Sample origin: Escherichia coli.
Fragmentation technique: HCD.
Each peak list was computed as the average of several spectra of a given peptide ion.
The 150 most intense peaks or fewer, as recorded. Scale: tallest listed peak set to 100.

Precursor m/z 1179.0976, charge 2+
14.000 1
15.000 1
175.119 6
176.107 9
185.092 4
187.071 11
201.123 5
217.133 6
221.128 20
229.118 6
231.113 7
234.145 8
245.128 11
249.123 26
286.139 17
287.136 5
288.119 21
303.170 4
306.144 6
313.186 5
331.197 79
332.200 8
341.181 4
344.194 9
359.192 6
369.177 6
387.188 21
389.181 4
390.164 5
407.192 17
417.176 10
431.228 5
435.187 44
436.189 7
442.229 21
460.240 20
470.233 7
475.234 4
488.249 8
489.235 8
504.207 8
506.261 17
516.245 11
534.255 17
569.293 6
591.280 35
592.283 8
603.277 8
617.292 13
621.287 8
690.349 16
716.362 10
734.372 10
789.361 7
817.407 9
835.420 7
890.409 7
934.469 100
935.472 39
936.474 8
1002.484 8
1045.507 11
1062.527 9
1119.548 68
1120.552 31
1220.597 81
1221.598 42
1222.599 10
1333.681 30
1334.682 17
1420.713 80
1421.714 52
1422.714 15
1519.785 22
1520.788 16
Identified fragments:
y2 234.145
y3 331.197
y4 460.240
y5 591.280
y6 690.349
y8 934.469
y9 1062.527
y10 1119.548
y11 1220.597
y12 1333.681
y13 1420.713
y14 1519.785
y3-H2O 313.186
y4-H2O 442.229
y9-NH3 1045.507
internal PS 185.092
internal GE 187.071
internal SL 201.123
internal PF-CO 217.133
internal FT-CO 221.128
internal EV 229.118
internal VM 231.113
internal PF 245.128
internal FT 249.123
internal GEV 286.139
internal TGQ 287.136
internal TGE 288.119
internal FTG 306.144
internal PFV 344.194
internal SLTG 359.192
internal TGEV 387.188
internal FTGE 435.187
internal PFVM 475.234
y3 isotope 332.200
internal FTGE isotope 436.189
y5 isotope 592.283
y8 isotope 935.472
y8 2nd isotope 936.474
y10 isotope 1120.552
y11 isotope 1221.598
y11 2nd isotope 1222.599
y12 isotope 1334.682
y13 isotope 1421.714
y13 2nd isotope 1422.714
y14 isotope 1520.788
Peptide: M[Oxidation]KKFTGEVSLTGQPFVMEPSK (confidence 99%)
Backbone bonds with an ion: 12 of 20 | Taxon: Escherichia coli